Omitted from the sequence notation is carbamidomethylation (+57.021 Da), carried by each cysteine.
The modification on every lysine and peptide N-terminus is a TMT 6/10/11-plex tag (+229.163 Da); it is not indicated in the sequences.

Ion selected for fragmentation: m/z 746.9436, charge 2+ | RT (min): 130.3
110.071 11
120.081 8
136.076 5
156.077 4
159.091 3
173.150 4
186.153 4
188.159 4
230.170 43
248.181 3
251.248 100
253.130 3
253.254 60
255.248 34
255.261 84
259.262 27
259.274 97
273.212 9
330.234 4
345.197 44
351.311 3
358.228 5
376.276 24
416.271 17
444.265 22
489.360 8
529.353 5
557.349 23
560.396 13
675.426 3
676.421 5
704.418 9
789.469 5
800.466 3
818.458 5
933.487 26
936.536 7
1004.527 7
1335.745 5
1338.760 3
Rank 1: DVLFNDAIK
Reliability: 0.99
Other contenders: n/a
Modifications: only the fixed ones; Calculated mass: 1491.8703 Da; Matched intensity: 36%; Bond coverage: 8 of 8; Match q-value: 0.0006; Source protein: Uncharacterized protein (MGAL_10B070571, A0A8B6CFD6); Organism: Mytilus galloprovincialis; Order not shown by the fragments: none
Matched peaks: 120.081 is imm F | 230.170 is intact tag | 345.197 is b1 | 376.276 is y1 | 416.271 is a2 | 444.265 is b2 | 489.360 is y2 | 529.353 is a3 | 557.349 is b3 | 560.396 is y3 | 675.426 is y4 | 676.421 is a4 | 704.418 is b4 | 789.469 is y5 | 818.458 is b5 | 933.487 is b6 | 936.536 is y6 | 1004.527 is b7

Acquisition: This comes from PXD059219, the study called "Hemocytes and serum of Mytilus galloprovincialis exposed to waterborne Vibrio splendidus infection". organism=Mytilus galloprovincialis. Sample conditions: run type: fraction series; material: hemocytes; tmt mix: 5 control and 5 Vibrio splendidus infected pools; fraction: high pH fraction 5. Proteins were digested with trypsin. Instrument used: LTQ Orbitrap Elite.